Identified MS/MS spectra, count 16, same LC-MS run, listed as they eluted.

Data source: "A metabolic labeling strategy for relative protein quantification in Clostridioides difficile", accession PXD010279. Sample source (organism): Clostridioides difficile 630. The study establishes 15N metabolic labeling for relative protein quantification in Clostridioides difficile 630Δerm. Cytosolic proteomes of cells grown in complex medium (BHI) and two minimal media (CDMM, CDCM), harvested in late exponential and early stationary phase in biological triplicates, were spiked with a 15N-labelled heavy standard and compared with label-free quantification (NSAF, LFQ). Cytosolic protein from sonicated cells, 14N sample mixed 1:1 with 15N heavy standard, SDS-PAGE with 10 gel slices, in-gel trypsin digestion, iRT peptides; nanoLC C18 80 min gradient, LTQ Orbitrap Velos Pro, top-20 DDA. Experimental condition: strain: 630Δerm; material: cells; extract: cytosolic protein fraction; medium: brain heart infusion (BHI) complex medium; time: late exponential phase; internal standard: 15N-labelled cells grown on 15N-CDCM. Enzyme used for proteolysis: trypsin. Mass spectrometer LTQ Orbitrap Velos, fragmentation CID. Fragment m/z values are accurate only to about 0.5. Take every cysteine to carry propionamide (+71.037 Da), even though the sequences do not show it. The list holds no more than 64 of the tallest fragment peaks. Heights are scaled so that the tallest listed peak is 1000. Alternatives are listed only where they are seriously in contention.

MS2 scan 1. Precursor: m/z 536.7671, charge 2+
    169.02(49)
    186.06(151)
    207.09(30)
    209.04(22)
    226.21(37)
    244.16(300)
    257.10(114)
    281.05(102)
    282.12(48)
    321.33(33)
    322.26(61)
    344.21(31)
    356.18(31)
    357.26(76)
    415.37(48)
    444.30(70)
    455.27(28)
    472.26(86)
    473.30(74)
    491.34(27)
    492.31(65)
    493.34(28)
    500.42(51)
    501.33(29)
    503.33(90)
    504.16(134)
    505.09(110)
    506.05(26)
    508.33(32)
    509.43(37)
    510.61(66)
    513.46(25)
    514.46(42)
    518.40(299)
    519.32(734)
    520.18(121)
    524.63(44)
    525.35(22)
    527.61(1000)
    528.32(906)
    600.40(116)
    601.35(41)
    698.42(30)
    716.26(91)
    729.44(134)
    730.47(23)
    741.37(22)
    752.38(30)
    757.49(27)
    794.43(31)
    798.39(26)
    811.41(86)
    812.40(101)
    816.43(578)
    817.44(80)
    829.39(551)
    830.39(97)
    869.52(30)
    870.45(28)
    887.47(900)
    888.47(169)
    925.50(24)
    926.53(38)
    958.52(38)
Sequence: GQASEQDLPK (prob. 99%)
Peak labels: 169.02 b2-NH3+, 186.06 b2+, 226.21 y2-H2O+, 244.16 y2+, 257.10 b3+, 344.21 b4+, 357.26 y3+, 444.30 y8++, 472.26 y4+, 508.33 y9++, 527.61 precursor-H2O++, 600.40 y5+, 716.26 b7+, 729.44 y6+, 730.47 y6+ isotope, 798.39 y7-H2O+, 811.41 b8-H2O+, 812.40 b8-NH3+, 816.43 y7+, 817.44 y7+ isotope, 829.39 b8+, 830.39 b8+ isotope, 869.52 y8-H2O+, 887.47 y8+, 888.47 y8+ isotope, 926.53 b9+

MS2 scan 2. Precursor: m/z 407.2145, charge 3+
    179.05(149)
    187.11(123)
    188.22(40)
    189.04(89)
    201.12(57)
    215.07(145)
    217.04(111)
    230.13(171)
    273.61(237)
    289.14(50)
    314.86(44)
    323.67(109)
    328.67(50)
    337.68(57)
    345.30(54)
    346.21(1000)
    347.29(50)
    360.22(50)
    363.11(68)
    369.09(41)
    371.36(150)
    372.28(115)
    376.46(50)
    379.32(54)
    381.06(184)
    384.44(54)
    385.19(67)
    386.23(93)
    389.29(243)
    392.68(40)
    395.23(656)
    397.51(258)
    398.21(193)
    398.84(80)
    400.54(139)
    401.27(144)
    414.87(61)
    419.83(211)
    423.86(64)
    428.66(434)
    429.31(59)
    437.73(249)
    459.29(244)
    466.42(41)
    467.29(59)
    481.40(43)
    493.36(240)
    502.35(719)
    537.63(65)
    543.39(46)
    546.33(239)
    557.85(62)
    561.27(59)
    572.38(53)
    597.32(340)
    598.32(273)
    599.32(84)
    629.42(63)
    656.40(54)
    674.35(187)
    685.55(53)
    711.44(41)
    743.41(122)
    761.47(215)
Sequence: DTDKTLSLGNR (prob. 99%)
Peak labels: 189.04 a2+, 217.04 b2+, 230.13 y4++, 273.61 y5++, 289.14 y2+, 337.68 b6++, 346.21 y3+, 381.06 y7++ or b7++, 401.27 precursor-H2O+++, 428.66 b8-H2O++, 437.73 b8++, 459.29 y4+, 466.42 b9++, 502.35 y9++, 546.33 y5+, 561.27 b5+, 674.35 b6+, 743.41 b7-H2O+ or y7-NH3+, 761.47 b7+

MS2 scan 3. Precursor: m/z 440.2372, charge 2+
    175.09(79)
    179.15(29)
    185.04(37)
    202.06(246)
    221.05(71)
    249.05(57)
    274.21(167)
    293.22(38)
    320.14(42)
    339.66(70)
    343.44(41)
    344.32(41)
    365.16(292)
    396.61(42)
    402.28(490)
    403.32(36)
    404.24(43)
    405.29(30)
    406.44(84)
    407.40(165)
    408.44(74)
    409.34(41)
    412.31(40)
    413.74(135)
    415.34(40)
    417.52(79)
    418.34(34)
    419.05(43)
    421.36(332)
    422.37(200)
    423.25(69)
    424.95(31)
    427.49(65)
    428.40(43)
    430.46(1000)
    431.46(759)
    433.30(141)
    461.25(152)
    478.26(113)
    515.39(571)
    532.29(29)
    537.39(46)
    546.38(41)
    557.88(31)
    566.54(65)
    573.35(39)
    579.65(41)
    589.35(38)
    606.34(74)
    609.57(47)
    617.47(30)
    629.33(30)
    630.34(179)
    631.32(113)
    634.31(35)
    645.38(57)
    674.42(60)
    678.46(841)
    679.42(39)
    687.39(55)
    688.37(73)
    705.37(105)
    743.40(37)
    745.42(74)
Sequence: SNYLQVR (prob. 99%)
Peak labels: 175.09 y1+, 185.04 b2-NH3+, 202.06 b2+, 274.21 y2+, 365.16 b3+, 402.28 y3+, 403.32 y3+ isotope, 461.25 b4-NH3+, 478.26 b4+, 515.39 y4+, 589.35 b5-NH3+, 606.34 b5+, 678.46 y5+, 679.42 y5+ isotope, 687.39 b6-H2O+, 688.37 b6-NH3+, 705.37 b6+

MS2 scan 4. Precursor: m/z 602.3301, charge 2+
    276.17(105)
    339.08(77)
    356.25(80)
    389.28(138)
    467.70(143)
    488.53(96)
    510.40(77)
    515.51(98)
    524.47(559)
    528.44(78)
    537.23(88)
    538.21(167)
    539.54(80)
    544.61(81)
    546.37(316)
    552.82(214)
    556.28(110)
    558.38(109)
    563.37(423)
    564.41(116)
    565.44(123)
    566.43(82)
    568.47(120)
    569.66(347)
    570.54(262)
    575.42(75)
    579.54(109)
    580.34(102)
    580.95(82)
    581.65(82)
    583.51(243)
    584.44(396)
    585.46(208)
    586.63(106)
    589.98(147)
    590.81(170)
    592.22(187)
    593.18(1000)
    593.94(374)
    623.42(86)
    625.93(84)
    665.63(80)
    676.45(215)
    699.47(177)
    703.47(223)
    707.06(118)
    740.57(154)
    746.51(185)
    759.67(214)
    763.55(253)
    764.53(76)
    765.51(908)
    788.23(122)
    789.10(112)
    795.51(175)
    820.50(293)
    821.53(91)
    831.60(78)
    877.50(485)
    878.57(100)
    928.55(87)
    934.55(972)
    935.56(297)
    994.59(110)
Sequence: VGIGGGSICITR (prob. 99%)
Peak labels: 276.17 y2+, 356.25 a5+, 389.28 y3+, 510.40 b7-H2O+, 524.47 y10++, 528.44 b7+, 546.37 y4-NH3+, 552.82 y11++, 563.37 y4+, 564.41 y4+ isotope, 593.18 precursor-H2O++, 623.42 b8-H2O+, 676.45 y5+, 763.55 y6+, 764.53 y6+ isotope, 820.50 y7+, 821.53 y7+ isotope, 877.50 y8+, 878.57 y8+ isotope, 928.55 b10+, 934.55 y9+, 935.56 y9+ isotope

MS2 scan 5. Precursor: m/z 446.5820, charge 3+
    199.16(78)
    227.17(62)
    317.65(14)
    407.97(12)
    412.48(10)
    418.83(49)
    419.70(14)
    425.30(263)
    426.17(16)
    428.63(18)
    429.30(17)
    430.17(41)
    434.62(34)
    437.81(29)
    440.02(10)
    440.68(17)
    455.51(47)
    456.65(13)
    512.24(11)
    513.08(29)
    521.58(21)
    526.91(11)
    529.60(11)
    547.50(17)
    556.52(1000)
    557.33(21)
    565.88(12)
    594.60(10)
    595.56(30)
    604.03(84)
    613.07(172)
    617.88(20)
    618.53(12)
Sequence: LLSDLSDKGVYK (prob. 90%)
Peak labels: 199.16 a2+, 227.17 b2+, 455.51 y8++, 513.08 y9++, 556.52 y10++, 604.03 y11-H2O++, 613.07 y11++

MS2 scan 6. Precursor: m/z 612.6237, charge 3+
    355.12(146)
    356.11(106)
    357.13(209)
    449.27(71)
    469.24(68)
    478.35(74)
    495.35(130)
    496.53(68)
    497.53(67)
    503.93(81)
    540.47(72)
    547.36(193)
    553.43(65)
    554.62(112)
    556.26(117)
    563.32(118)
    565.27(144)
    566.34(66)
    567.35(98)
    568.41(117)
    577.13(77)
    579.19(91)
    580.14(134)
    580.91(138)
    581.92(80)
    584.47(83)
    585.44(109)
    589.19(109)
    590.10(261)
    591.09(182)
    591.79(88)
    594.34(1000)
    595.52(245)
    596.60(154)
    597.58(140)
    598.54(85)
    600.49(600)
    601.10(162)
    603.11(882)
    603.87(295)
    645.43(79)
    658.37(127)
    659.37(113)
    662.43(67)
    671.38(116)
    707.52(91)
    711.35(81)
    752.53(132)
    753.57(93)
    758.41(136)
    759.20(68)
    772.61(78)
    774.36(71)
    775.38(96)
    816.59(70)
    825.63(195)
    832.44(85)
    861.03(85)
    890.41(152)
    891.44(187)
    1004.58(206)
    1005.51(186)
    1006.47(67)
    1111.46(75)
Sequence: VSEFM[Oxidation]TPM[Oxidation]SSIVYANK (prob. 90%)
Peak labels: 469.24 b8-H2O++, 495.35 y4+, 563.32 y10++, 565.27 b10++, 594.34 y5+, 595.52 y5+ isotope, 662.43 b12-H2O++, 671.38 b12++, 707.52 y6+, 711.35 b6+, 816.59 y14-H2O++, 825.63 y14++, 1111.46 b10-H2O+

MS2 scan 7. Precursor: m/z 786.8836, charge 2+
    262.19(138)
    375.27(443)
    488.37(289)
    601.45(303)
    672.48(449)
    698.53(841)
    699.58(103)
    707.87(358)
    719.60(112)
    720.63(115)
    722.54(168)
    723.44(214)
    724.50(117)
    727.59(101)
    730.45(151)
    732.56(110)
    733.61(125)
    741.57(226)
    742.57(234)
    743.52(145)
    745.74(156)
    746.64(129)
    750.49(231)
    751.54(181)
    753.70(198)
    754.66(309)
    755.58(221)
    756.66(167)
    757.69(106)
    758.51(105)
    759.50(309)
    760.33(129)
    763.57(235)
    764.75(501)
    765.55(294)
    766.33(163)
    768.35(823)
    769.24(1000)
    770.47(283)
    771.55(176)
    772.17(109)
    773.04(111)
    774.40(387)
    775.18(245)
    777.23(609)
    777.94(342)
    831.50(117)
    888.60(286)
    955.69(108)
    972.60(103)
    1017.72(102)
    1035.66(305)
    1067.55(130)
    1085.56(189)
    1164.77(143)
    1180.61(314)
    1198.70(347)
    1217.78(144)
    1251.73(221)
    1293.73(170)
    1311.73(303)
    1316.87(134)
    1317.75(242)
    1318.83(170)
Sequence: ASYSEM[Oxidation]TGELIISR (prob. 99%)
Peak labels: 262.19 y2+, 375.27 y3+, 488.37 y4+, 601.45 y5+, 707.87 y12++, 730.45 y6+, 768.35 b7-H2O+, 777.94 precursor-H2O++, 888.60 y8+, 1035.66 y9+, 1067.55 b10-H2O+, 1085.56 b10+, 1164.77 y10+, 1180.61 b11-H2O+, 1198.70 b11+, 1251.73 y11+, 1293.73 b12-H2O+, 1311.73 b12+

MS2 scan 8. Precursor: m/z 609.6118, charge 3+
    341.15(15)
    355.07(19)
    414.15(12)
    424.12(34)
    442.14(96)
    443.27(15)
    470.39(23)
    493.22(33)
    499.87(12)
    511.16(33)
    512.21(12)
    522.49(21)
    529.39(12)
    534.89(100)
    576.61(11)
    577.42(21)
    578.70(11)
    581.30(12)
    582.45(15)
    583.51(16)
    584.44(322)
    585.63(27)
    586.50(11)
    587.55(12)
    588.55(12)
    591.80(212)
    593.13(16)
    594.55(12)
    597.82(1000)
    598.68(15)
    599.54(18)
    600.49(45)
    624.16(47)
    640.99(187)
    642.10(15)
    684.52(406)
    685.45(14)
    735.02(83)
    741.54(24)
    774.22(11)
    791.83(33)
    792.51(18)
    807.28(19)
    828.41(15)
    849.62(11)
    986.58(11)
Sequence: EDNTSIVENMDEFRK (prob. 99%)
Peak labels: 442.14 b4-H2O+, 443.27 b4-H2O+ isotope, 470.39 y7++, 534.89 y8++, 584.44 y9++, 640.99 y10++, 684.52 y11++, 735.02 y12++, 791.83 y13++

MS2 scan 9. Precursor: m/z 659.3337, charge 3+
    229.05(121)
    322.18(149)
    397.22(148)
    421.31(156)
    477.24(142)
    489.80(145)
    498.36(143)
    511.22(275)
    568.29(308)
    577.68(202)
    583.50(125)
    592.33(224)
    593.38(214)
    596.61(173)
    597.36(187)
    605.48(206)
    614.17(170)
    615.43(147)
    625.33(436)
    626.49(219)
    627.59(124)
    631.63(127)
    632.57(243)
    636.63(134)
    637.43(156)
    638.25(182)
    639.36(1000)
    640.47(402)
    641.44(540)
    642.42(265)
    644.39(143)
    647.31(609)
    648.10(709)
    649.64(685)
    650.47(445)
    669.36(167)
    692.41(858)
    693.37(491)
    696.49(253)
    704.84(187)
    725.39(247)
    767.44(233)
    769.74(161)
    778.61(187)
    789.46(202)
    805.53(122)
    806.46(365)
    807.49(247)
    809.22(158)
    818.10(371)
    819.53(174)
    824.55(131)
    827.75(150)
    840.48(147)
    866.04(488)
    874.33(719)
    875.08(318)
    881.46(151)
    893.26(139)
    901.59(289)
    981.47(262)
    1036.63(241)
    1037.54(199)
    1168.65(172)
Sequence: VEIGPKDIENNQAM[Oxidation]VFR (prob. 99%)
Peak labels: 229.05 b2+, 322.18 y2+, 421.31 y3+, 498.36 y8++, 568.29 y4+, 583.50 y15+++, 605.48 b11++, 639.36 y5+, 640.47 y5+ isotope, 669.36 b12++, 704.84 b13++, 767.44 y6+, 778.61 b14++, 789.46 y13++, 818.10 y14++, 874.33 y15++, 881.46 y7+, 901.59 b16++, 981.47 b9+

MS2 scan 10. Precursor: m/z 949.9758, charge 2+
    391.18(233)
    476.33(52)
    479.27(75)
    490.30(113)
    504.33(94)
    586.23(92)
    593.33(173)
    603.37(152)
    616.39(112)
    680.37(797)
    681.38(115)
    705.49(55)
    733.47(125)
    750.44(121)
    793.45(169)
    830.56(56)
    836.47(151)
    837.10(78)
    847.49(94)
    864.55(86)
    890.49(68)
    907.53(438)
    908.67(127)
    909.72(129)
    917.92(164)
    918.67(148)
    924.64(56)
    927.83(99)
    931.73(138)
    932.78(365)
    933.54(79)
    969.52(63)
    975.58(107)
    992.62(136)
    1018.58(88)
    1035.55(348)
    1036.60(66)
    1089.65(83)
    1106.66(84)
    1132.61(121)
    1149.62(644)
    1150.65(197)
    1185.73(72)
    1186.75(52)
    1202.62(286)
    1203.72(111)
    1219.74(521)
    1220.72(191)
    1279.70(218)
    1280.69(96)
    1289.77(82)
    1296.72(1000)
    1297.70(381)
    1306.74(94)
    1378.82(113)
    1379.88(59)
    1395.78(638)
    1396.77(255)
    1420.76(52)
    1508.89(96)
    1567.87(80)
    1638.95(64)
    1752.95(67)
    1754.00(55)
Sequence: LNYIVFNQNISNM[Oxidation]ANK (prob. 99%)
Peak labels: 391.18 b3+, 476.33 a4+, 479.27 y4+, 504.33 b4+, 593.33 y5+, 603.37 b5+, 680.37 y6+, 681.38 y6+ isotope, 733.47 b6-NH3+, 750.44 b6+, 793.45 y7+, 836.47 y14++ or a7+, 847.49 b7-NH3+, 864.55 b7+, 890.49 y8-NH3+, 907.53 y8+, 908.67 y8+ isotope, 975.58 b8-NH3+, 992.62 b8+, 1018.58 y9-NH3+, 1035.55 y9+, 1036.60 y9+ isotope, 1089.65 b9-NH3+, 1106.66 b9+, 1132.61 y10-NH3+, 1149.62 y10+, 1150.65 y10+ isotope, 1202.62 b10-NH3+, 1203.72 b10-NH3+ isotope, 1219.74 b10+, 1220.72 b10+ isotope, 1279.70 y11-NH3+, 1280.69 y11-NH3+ isotope, 1289.77 b11-NH3+, 1296.72 y11+, 1297.70 y11+ isotope, 1306.74 b11+, 1395.78 y12+, 1396.77 y12+ isotope, 1420.76 b12+, 1508.89 y13+, 1567.87 b13+, 1638.95 b14+, 1752.95 b15+, 1754.00 b15+ isotope

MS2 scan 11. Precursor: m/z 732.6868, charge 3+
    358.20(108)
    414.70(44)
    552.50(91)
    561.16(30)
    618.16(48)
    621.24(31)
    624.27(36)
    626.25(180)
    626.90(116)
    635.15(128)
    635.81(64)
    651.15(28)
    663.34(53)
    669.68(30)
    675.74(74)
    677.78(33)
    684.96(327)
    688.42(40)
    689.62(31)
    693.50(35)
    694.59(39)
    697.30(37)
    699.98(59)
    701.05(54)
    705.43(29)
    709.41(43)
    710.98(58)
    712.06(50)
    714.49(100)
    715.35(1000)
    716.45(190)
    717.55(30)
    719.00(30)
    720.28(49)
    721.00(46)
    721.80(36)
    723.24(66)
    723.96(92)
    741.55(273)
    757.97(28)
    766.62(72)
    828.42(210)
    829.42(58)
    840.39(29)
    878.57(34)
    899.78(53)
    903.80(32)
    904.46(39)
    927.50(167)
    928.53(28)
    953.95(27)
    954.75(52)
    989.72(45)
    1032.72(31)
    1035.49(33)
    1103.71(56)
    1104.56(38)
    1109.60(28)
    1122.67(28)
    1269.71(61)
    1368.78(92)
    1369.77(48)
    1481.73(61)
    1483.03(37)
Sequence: QLATEEGYETFVIPDDVGGR (prob. 90%)
Peak labels: 358.20 y7++, 414.70 y8++, 626.25 b11-H2O++, 635.15 b11++, 684.96 b12++, 697.30 y7-H2O+, 715.35 y7+, 716.45 y7+ isotope, 741.55 b13++, 828.42 y8+, 829.42 y8+ isotope, 927.50 y9+, 928.53 y9+ isotope, 1269.71 b11+, 1368.78 b12+, 1369.77 b12+ isotope, 1481.73 b13+

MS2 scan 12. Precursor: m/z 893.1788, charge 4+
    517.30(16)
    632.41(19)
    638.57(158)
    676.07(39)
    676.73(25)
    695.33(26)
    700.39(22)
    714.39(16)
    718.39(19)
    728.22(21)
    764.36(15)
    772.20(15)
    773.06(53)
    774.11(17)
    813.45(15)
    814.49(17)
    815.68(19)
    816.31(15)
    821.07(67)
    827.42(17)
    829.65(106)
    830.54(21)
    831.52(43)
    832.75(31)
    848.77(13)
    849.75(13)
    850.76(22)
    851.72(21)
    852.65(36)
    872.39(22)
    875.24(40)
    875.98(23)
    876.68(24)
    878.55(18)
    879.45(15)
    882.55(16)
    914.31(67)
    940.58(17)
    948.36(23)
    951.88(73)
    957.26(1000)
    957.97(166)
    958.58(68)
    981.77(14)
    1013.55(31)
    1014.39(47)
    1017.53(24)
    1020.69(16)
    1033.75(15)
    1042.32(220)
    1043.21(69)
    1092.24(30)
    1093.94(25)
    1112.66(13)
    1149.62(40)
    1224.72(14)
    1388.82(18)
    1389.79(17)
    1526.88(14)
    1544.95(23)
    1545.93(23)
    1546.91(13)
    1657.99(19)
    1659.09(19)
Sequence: EYPNTLINASGLDVGLPDGQM[Oxidation]GNSEVGHTNIGAGR (prob. 90%)
Peak labels: 638.57 y19+++, 700.39 b6-H2O+, 728.22 y22+++, 829.65 b16++, 831.52 b7+, 850.76 y17++, 875.98 y27+++, 957.26 y19++, 1013.55 y20++, 1042.32 y21++, 1544.95 b15+, 1545.93 b15+ isotope

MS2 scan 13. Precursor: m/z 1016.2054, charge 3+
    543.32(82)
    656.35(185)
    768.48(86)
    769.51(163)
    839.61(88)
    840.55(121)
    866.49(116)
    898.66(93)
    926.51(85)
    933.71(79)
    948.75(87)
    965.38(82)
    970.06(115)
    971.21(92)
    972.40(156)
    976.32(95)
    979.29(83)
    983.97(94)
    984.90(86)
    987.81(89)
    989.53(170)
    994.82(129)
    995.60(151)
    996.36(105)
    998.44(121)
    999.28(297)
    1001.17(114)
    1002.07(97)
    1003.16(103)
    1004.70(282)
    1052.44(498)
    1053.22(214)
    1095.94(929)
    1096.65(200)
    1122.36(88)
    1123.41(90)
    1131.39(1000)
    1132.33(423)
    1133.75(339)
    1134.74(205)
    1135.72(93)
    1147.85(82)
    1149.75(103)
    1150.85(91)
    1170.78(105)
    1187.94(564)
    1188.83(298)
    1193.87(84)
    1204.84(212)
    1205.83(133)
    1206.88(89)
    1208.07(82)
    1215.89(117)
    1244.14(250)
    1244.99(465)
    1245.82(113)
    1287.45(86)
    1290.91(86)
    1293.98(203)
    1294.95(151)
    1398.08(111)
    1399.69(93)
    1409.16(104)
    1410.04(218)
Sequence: QTGCVLLASGSVQEVADIAPVAHLAAIEGR (prob. 90%)
Peak labels: 543.32 b5-NH3+, 768.48 b7-H2O+, 769.51 b7-NH3+, 839.61 b8-H2O+, 840.55 b8-NH3+, 866.49 y8+ or y17++, 926.51 b9-H2O+, 1052.44 y21++, 1095.94 y22++, 1131.39 y23++, 1133.75 y11+, 1134.74 y11+ isotope, 1170.78 b12-NH3+, 1187.94 y24++, 1204.84 y12+, 1205.83 y12+ isotope, 1287.45 b26++, 1293.98 y26++

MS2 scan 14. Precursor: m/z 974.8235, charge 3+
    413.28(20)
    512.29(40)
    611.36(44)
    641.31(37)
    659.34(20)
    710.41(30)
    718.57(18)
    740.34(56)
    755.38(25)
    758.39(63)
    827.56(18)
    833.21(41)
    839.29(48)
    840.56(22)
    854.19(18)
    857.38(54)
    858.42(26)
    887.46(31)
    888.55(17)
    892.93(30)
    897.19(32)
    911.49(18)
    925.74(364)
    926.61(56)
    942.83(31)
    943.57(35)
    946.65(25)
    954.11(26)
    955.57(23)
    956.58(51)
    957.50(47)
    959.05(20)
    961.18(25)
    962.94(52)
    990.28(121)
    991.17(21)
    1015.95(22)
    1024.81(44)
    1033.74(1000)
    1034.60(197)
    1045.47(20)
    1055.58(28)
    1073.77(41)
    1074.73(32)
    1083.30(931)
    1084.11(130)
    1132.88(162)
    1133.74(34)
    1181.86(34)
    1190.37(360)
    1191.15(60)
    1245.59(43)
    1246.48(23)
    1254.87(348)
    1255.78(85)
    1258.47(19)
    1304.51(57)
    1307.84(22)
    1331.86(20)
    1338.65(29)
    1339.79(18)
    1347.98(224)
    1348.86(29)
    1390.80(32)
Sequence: VESVEDVVSEGQEVEVYVLDVNKETK (prob. 99%)
Peak labels: 641.31 b6-H2O+, 659.34 b6+, 740.34 b7-H2O+, 758.39 b7+, 857.38 b8+, 858.42 b8+ isotope, 897.19 y15++, 925.74 y16++, 946.65 y8+, 990.28 y17++, 1033.74 y18++, 1055.58 b10-H2O+, 1083.30 y19++, 1132.88 y20++, 1190.37 y21++, 1254.87 y22++, 1307.84 y11+, 1347.98 y24++

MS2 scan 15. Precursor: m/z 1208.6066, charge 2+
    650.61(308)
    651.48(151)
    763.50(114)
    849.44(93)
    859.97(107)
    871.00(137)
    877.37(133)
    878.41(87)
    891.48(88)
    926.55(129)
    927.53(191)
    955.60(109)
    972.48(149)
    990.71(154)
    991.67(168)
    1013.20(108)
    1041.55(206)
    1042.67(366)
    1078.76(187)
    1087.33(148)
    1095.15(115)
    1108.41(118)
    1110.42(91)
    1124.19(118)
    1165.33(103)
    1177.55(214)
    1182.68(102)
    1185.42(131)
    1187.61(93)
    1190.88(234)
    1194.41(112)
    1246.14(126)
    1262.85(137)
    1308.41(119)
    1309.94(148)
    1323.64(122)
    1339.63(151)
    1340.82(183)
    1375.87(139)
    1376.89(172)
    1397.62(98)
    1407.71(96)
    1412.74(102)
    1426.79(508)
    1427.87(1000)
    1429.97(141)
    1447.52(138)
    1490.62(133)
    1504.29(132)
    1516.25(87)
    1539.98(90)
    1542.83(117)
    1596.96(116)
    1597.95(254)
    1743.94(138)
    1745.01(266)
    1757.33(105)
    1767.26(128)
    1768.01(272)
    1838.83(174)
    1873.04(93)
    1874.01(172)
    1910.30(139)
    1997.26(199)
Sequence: DISDIEFGISQGIDYIAASFVR (prob. 99%)
Peak labels: 650.61 y6+, 651.48 y6+ isotope, 763.50 y7+, 849.44 a8+, 877.37 b8+, 878.41 b8+ isotope, 926.55 y8+, 972.48 b9-H2O+, 990.71 b9+, 1041.55 y9+, 1187.61 b11-H2O+, 1339.63 y12+, 1375.87 b13+, 1426.79 y13+, 1490.62 b14+, 1539.98 y14+, 1596.96 y15+, 1743.94 y16+, 1873.04 y17+

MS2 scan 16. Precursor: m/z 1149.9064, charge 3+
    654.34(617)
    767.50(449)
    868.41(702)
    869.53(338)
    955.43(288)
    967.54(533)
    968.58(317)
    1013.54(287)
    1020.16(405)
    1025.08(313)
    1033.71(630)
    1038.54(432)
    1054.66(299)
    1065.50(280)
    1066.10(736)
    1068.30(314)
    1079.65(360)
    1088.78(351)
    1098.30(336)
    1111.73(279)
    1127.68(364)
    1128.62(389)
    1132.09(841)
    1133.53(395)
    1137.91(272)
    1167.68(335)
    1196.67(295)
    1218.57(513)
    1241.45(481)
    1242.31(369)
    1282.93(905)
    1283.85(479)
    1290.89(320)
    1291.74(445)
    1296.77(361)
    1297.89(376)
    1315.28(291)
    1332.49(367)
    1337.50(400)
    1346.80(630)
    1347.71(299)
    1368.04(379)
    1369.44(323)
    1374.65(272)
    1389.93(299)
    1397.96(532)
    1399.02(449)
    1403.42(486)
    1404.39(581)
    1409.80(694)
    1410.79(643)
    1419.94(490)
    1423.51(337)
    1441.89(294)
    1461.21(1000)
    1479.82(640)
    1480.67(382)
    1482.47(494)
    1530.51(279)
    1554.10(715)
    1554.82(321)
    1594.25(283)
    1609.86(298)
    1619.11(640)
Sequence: VLEGEDLQEQIQSMTHSIIEEAVTLYTQDK (prob. 90%)
Peak labels: 654.34 y5+, 767.50 y6+, 868.41 y7+, 869.53 y7+ isotope, 967.54 y8+, 968.58 y8+ isotope, 1013.54 b9+, 1020.16 b18++, 1033.71 y18++, 1038.54 y9+, 1167.68 y10+, 1196.67 b21-H2O++, 1218.57 y21++, 1241.45 b22++, 1282.93 y22++, 1290.89 b23++, 1296.77 y11+, 1346.80 y23++, 1397.96 b25++, 1403.42 y24++, 1409.80 y12+, 1410.79 y12+ isotope, 1441.89 a13+, 1461.21 y25++, 1554.10 y27++, 1594.25 b28++, 1609.86 y14+